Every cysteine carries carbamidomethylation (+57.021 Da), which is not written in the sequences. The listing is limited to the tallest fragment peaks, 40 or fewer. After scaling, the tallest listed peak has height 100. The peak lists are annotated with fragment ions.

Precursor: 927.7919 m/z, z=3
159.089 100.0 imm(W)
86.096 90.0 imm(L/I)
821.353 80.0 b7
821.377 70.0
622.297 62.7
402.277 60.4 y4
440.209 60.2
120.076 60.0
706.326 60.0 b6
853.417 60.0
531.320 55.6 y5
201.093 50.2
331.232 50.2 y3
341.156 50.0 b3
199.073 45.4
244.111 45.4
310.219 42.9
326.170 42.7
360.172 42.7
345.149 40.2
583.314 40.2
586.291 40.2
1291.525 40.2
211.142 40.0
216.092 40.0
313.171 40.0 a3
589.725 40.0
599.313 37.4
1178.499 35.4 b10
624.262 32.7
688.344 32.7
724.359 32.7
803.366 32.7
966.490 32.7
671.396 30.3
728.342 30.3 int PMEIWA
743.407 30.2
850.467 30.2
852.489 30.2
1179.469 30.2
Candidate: PGWVEHDPMEIWASQSSTLVEALAK
Certainty: probable, 90%
Molecular formula: C125H189N31O39S
Error: +2.1 ppm
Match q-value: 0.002
Protein's organism: Klebsiella pneumoniae

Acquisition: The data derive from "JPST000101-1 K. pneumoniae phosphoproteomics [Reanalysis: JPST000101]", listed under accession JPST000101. The sample originates from Klebsiella pneumoniae. The sample: extract: phosphopeptide enrichment. Proteins were digested with trypsin. Instrument used: TripleTOF 5600.